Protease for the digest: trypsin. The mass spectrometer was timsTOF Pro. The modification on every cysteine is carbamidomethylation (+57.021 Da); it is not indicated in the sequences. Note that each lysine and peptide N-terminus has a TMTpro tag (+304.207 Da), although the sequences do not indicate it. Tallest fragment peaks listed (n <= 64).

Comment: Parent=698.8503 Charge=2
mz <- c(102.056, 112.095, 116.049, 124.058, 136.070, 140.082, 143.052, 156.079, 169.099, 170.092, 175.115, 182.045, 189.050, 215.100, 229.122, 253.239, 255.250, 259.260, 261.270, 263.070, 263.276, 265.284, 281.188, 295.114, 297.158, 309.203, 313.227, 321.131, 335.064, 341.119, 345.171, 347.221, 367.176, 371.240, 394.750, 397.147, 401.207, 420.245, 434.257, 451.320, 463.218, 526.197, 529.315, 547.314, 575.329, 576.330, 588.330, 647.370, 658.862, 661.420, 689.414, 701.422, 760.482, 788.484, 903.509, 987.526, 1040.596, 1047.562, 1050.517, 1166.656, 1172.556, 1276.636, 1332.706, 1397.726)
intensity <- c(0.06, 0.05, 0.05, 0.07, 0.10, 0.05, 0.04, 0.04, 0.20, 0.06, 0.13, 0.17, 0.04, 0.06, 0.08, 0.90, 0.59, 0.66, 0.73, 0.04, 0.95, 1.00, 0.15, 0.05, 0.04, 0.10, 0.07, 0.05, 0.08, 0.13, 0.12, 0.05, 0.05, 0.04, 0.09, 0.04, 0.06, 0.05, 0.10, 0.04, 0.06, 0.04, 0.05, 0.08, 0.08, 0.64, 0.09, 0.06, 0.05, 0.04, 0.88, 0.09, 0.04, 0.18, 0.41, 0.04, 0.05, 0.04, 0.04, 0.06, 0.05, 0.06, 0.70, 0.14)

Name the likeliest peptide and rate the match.
EAALVDM(+15.99)VND
Reliability: 0.95
Other possibilities: none close

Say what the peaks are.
[(102.06, "immonium E"), (434.26, "b1+"), (576.33, "b3+"), (661.42, "a4+"), (689.41, "b4+"), (760.48, "a5+"), (788.48, "b5+"), (903.51, "b6+")]

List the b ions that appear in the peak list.
b1, b3, b4, b5 and b6.

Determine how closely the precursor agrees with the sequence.
That is an error of -1.1 ppm, since the calculated m/z is 698.8511.

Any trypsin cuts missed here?
Zero.

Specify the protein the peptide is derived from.
Glutathione S-transferase (A0A8C2QI34), residues 101 to 110 (other genes whose proteins hold it: 4).